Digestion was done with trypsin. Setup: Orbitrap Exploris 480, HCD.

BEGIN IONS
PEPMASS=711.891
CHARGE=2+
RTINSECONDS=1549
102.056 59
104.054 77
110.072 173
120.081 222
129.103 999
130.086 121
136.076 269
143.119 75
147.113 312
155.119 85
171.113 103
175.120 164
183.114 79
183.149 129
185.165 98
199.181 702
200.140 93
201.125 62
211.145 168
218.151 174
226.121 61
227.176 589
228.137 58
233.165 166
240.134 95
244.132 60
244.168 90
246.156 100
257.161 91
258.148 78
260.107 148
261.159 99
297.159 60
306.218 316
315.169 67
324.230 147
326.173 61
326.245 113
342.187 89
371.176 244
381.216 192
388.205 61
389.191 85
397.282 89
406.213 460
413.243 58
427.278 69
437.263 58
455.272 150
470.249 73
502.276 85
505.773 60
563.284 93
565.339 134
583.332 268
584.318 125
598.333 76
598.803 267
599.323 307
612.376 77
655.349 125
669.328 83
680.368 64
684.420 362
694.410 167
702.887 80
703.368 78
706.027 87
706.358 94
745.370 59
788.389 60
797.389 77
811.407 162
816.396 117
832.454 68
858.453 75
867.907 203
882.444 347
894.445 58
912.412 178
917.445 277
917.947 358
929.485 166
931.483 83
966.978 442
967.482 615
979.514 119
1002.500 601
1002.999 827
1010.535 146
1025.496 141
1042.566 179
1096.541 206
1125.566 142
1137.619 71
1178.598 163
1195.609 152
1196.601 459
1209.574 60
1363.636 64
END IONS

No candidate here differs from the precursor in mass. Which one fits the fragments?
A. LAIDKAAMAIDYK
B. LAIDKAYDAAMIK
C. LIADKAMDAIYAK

Option C, LIADKAMDAIYAK.

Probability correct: 99%
Ion assignments:
129.10	y1-H2O
199.18	a2
227.18	b2
406.21	y7 2+
1196.60	y11
882.44	y8
147.11	y1
136.08	immonium Y
598.80	y11 2+
381.22	y3
1042.57	b10
218.15	y2
929.49	b9
1178.60	y11-H2O
811.41	y7
1010.54	y9
1125.57	y10
565.34	y5
655.35	y12 2+
130.09	y1-NH3
563.28	y10 2+
200.14	y2-H2O
702.89	prec-H2O 2+
703.37	prec-NH3 2+
612.38	b6
104.05	immonium M
858.45	b8
315.17	internal-ADK
680.37	y6
201.13	y2-NH3
505.77	y9 2+
413.24	b4